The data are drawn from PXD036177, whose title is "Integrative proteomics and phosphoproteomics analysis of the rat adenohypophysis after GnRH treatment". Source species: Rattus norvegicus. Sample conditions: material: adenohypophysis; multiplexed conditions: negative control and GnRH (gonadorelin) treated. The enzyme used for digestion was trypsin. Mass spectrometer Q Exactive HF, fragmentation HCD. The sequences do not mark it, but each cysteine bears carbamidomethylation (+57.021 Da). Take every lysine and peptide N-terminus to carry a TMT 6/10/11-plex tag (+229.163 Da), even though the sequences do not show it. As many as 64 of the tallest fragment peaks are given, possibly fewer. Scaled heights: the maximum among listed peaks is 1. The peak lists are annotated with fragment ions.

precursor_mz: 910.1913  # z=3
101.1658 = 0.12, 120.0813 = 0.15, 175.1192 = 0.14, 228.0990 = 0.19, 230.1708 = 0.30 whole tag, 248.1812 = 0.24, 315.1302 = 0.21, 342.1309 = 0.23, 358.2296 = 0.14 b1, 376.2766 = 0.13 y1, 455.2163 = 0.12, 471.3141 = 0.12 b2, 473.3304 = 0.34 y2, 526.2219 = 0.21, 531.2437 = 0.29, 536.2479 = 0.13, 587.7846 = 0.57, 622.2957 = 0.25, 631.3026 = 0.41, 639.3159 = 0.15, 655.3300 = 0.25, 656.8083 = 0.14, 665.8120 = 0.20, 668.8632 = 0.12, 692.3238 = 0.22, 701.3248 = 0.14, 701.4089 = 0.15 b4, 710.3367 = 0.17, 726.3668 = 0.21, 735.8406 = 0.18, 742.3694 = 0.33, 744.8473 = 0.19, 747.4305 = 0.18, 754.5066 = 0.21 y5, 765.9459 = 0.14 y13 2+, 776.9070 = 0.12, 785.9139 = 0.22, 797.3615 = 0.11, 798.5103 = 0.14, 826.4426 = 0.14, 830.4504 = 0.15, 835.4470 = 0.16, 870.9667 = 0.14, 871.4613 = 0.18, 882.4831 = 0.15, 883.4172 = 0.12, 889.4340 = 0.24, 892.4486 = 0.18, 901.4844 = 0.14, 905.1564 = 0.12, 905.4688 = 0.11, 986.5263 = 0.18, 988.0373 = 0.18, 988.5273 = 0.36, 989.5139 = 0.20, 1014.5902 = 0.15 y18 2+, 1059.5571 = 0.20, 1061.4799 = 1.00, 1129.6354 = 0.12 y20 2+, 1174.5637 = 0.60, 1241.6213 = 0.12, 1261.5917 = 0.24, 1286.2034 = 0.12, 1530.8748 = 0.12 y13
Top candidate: QITEPSITVPSIGLSAEPLAPK, carrying a sodium ion in place of a proton (+21.982 Da) at an undetermined site (confidence 40%)
Neutral mass: 2727.552 Da